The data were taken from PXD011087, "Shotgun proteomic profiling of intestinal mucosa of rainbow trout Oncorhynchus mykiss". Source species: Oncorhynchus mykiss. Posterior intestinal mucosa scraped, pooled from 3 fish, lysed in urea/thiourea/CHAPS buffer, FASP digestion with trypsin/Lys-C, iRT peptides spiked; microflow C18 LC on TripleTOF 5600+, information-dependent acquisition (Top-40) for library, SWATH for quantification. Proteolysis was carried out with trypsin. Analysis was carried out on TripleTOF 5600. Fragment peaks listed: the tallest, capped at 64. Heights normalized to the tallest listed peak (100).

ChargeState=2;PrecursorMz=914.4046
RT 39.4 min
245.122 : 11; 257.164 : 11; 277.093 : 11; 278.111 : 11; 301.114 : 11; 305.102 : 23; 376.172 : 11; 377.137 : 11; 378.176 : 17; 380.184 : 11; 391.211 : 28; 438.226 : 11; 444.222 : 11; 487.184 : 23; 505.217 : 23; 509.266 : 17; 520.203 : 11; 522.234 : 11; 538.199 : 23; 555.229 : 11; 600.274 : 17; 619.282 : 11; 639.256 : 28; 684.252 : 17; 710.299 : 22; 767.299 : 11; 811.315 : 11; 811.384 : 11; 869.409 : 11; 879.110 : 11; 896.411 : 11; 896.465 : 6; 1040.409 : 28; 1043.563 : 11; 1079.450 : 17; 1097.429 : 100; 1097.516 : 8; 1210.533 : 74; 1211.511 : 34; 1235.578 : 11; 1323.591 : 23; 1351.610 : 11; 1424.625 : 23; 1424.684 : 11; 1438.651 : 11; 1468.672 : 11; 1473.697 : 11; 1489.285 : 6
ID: SGC(+57.02)VTIIGGGDTATC(+57.02)C(+57.02)AK - 90%
Theoretical neutral mass: 1826.7961 Da; Matched intensity: 43%; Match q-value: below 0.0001; Stretches of unproven order: S1-V4, G9-T12, T14-C15, C16-K18
Assignments:
245.122 : 11 [n/a]; 257.164 : 11 [n/a]; 277.093 : 11 [a3]; 278.111 : 11 [n/a]; 301.114 : 11 [n/a]; 305.102 : 23 [n/a]; 376.172 : 11 [n/a]; 377.137 : 11 [n/a]; 378.176 : 17 [y3]; 380.184 : 11 [n/a]; 391.211 : 28 [n/a]; 438.226 : 11 [n/a]; 444.222 : 11 [n/a]; 487.184 : 23 [n/a]; 505.217 : 23 [b5]; 509.266 : 17 [n/a]; 520.203 : 11 [n/a]; 522.234 : 11 [n/a]; 538.199 : 23 [n/a]; 555.229 : 11 [n/a]; 600.274 : 17 [b6-H2O]; 619.282 : 11 [n/a]; 639.256 : 28 [y5]; 684.252 : 17 [n/a]; 710.299 : 22 [y6]; 767.299 : 11 [n/a]; 811.315 : 11 [n/a]; 811.384 : 11 [n/a]; 869.409 : 11 [n/a]; 879.110 : 11 [n/a]; 896.411 : 11 [n/a]; 896.465 : 6 [n/a]; 1040.409 : 28 [y10]; 1043.563 : 11 [n/a]; 1079.450 : 17 [n/a]; 1097.429 : 100 [y11]; 1097.516 : 8 [n/a]; 1210.533 : 74 [y12]; 1211.511 : 34 [n/a]; 1235.578 : 11 [n/a]; 1323.591 : 23 [y13]; 1351.610 : 11 [n/a]; 1424.625 : 23 [y14]; 1424.684 : 11 [n/a]; 1438.651 : 11 [n/a]; 1468.672 : 11 [n/a]; 1473.697 : 11 [n/a]; 1489.285 : 6 [n/a]